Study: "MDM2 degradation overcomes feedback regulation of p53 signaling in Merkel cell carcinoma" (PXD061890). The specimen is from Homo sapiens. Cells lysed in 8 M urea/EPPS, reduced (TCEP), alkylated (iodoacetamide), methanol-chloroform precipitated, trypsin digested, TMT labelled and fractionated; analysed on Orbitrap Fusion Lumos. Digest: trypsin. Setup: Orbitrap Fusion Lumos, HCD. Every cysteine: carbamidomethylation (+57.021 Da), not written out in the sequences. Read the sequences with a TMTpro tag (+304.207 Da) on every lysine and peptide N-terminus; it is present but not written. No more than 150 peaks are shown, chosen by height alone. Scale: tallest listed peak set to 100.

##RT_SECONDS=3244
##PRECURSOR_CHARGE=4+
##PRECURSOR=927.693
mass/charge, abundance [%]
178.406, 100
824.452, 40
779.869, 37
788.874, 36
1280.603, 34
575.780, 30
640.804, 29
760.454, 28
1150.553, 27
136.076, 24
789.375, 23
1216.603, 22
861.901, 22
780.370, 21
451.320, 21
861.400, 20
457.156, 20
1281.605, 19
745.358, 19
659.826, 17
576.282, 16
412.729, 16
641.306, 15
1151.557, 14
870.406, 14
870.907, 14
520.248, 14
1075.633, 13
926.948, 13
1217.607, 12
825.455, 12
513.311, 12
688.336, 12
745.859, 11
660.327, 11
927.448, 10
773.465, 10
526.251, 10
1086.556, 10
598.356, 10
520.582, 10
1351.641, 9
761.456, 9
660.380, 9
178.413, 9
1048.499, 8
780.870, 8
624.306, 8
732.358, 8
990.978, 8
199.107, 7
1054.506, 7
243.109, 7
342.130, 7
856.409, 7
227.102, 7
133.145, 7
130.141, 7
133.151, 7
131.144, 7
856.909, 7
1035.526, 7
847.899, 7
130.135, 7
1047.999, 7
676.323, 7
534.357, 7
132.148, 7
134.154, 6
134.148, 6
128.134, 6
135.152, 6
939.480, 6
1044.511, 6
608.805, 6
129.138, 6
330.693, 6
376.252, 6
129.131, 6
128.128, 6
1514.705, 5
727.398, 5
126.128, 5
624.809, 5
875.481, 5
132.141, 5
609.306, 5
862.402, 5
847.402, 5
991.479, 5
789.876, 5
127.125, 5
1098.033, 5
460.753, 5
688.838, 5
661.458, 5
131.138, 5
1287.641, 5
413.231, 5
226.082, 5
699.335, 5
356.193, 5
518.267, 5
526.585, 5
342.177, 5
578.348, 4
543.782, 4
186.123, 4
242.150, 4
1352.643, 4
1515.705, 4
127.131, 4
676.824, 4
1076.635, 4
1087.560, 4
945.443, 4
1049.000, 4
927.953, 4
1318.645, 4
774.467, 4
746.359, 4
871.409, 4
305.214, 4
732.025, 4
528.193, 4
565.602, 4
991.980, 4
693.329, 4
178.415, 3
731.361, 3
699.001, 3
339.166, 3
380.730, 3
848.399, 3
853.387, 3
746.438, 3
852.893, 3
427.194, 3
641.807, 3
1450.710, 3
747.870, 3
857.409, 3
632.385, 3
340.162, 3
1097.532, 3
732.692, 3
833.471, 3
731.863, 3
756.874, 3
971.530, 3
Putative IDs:
* AHFIM[Oxidation]DDPAGNSYLQNVYAPEDDPEM[Oxidation]K, 99%
Modifications: oxidation on M5 and oxidation on M26
Formula: C150[13C]14H245N35[15N]4O54S2
Theoretical neutral mass: 3706.7417 Da
Matched intensity: 77%
Cleavages seen: 24 of 26
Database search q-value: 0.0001
Species: Homo sapiens
Marked peaks: 824.452 is y_4; 779.869 is b_12-H2O 2+; 788.874 is b_12 2+; 1280.603 is y_8; 575.780 is b_7 2+; 640.804 is y_8 2+; 760.454 is y_4-CH4SO; 1150.553 is b_7; 136.076 is immonium Y; 789.375 is b_12 2+ isotope; 1216.603 is y_8-CH4SO; 861.901 is b_13-H2O 2+ isotope; 780.370 is b_12-H2O 2+ isotope; 451.320 is y_1; 861.400 is b_13-H2O 2+; 457.156 is int PEDD; 1281.605 is y_8 isotope; 745.358 is b_11 2+; 659.826 is b_9 2+; 576.282 is b_7 2+ isotope; 412.729 is y_4 2+; 641.306 is y_8 2+ isotope; 1151.557 is b_7 isotope; 870.406 is b_13 2+; 870.907 is b_13 2+ isotope; 1217.607 is y_8-CH4SO isotope; 825.455 is y_4 isotope; 513.311 is b_2; 688.336 is b_10 2+; 745.859 is b_11 2+ isotope; 660.327 is b_9 2+ isotope; 773.465 is b_4; 1086.556 is b_7-CH4SO; 598.356 is y_2; 1351.641 is y_9; 761.456 is y_4-CH4SO isotope; 660.380 is b_3; 1048.499 is b_16 2+ isotope; 780.870 is b_12-H2O 2+ 2nd isotope; 624.306 is b_8 2+; 990.978 is b_15 2+; 199.107 is int PE-CO; 1054.506 is y_6; 243.109 is int QN; 342.130 is int PED; 227.102 is int PE; 133.145 is reporter ion; 130.141 is reporter ion; 133.151 is reporter ion; 131.144 is reporter ion; 1035.526 is b_6; 130.135 is reporter ion; 1047.999 is b_16 2+; 676.323 is y_9 2+; 534.357 is y_2-CH4SO; 132.148 is reporter ion; 134.154 is reporter ion; 134.148 is reporter ion; 128.134 is reporter ion; 135.152 is reporter ion; 939.480 is y_5; 608.805 is y_8-CH4SO 2+; 129.138 is reporter ion; 330.693 is b_3 2+; 376.252 is b_1; 129.131 is reporter ion; 128.128 is reporter ion; 1514.705 is y_10; 727.398 is y_3; 126.128 is reporter ion; 624.809 is b_8 2+ isotope; 875.481 is y_5-CH4SO; 132.141 is reporter ion; 609.306 is y_8-CH4SO 2+ isotope; 862.402 is b_13-H2O 2+ 2nd isotope; 991.479 is b_15 2+ isotope; 789.876 is b_12 2+ 2nd isotope; 127.125 is reporter ion; 1098.033 is b_17 2+ isotope; 460.753 is b_5 2+; 688.838 is b_10 2+ isotope; 131.138 is reporter ion; 1287.641 is y_9-CH4SO; 413.231 is y_4 2+ isotope; 356.193 is int LQN; 518.267 is b_6 2+; 342.177 is int QNV; 242.150 is int LQ; 1352.643 is y_9 isotope; 1515.705 is y_10 isotope; 127.131 is reporter ion; 676.824 is y_9 2+ isotope; 1087.560 is b_7-CH4SO isotope; 1049.000 is b_16 2+ 2nd isotope; 1318.645 is b_9; 774.467 is b_4 isotope; 746.359 is b_11 2+ 2nd isotope; 871.409 is b_13 2+ 2nd isotope; 305.214 is tag ion; 991.980 is b_15 2+ 2nd isotope; 380.730 is y_4-CH4SO 2+; 427.194 is int PAGNS; 641.807 is y_8 2+ 2nd isotope; 1450.710 is y_10-CH4SO; 632.385 is a_3; 340.162 is int PAGN; 1097.532 is b_17 2+; 971.530 is b_6-CH4SO